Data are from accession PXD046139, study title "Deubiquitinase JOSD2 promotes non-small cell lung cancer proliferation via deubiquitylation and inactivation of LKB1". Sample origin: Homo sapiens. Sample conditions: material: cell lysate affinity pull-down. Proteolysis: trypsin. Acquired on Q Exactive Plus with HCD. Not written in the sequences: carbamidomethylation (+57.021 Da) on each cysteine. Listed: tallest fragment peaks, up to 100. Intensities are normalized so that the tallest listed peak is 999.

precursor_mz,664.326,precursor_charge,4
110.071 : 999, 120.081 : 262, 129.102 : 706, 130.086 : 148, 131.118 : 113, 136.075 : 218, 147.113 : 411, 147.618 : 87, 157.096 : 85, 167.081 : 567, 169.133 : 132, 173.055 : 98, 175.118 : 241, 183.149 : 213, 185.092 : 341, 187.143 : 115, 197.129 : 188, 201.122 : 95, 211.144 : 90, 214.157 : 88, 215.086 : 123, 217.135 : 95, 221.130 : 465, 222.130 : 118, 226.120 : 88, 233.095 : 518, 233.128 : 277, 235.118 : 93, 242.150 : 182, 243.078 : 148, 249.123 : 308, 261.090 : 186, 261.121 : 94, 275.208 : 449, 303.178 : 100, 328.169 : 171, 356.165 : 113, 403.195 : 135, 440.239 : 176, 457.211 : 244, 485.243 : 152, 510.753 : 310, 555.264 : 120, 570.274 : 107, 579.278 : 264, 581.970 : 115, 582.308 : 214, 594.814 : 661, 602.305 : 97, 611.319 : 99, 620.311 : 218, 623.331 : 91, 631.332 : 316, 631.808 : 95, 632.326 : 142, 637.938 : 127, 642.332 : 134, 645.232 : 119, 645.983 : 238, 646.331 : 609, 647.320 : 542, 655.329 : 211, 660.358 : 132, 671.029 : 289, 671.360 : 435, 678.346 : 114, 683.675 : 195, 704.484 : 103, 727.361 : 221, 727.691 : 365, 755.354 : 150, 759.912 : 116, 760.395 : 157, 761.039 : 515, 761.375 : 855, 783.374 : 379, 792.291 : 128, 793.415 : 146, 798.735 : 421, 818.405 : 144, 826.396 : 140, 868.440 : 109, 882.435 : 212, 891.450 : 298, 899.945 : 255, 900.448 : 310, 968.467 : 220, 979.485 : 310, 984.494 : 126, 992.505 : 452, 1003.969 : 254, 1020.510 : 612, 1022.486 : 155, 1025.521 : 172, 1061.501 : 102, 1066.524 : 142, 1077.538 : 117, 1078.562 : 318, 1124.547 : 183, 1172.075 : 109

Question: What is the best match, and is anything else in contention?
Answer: EMITMLHYDLLHHPYEPSGN[Deamidated]KK (confidence 0.95)

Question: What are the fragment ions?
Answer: 110.071 is immonium H, 761.375 is y19+++ iso1, 129.102 is y1-H2O+, 1020.510 is y9+, 233.095 is a2+, 761.039 is y19+++, 275.208 is y2+, 798.735 is y20+++, 147.113 is y1+, 727.691 is y18+++ iso1, 631.332 is y6+, 510.753 is y9++, 900.448 is y15++ iso1, 579.278 is y10++, 899.945 is y15++, 457.211 is b4-H2O+, 645.983 is y16+++, 727.361 is y18+++, 968.467 is y16++, 136.075 is immonium Y, 683.675 is y17+++, 261.090 is b2+, 760.395 is y7+, 243.078 is b2-H2O+, 130.086 is y1-NH3+, 818.405 is y14++, 356.165 is b3-H2O+, 570.274 is y10-H2O++

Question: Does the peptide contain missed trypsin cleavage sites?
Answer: Missed after K21; count 1.

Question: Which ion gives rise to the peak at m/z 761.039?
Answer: m/z 761.039 is labelled y19+++, which refers to the last 19 residues (TMLHYDLLHHPYEPSGNKK), charge 3+.

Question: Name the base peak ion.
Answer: That's immonium H at m/z 110.071, in other words the immonium ion of histidine.

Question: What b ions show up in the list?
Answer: b2.